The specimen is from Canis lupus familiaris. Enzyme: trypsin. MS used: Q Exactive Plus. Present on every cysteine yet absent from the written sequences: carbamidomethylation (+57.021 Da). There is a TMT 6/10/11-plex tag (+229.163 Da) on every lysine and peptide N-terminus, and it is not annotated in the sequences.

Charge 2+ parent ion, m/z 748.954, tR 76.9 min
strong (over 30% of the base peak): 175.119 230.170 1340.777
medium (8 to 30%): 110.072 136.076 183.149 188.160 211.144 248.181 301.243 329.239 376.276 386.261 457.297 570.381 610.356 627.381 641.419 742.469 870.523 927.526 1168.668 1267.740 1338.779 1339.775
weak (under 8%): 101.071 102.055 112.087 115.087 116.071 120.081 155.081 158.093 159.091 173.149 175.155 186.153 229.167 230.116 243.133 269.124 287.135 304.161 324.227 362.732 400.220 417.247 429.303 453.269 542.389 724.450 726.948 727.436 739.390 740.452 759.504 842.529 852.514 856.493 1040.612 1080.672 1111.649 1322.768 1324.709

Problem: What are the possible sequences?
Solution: VGALATQPLLER (confident, 99%)

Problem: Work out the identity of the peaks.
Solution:
y1: 175.119
y2: 304.161
y3: 417.247
y5: 627.381
y7: 856.493
y8: 927.526
y9: 1040.612
y10: 1111.649
y11: 1168.668
b1: 329.239
b2: 386.261
b3: 457.297
b4: 570.381
b5: 641.419
b6: 742.469
b7: 870.523
y1-NH3: 158.093
y2-NH3: 287.135
y3-NH3: 400.220
y5-NH3: 610.356
b6-H2O: 724.450
b7-H2O: 852.514
a1: 301.243
a3: 429.303
a4: 542.389
a7: 842.529
int. PL-CO: 183.149
int. PL: 211.144
int. TQ: 230.116
int. LE: 243.133
int. PLL: 324.227
int. PLLE: 453.269
imm(Q): 101.071
imm(E): 102.055
imm(R-NH3): 112.087
cleaved tag: 230.170

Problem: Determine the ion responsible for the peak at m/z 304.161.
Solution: Ion y2 is the peak at m/z 304.161: the last 2 residues (ER), charge 1+.

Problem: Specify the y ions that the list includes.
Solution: y1, y2, y3, y5, y7, y8, y9, y10 and y11.

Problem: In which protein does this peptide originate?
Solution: Apolipoprotein E (APOE, P18649), residues 219 to 230; it is shared, with other genes numbering 4.

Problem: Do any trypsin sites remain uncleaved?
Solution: None were missed.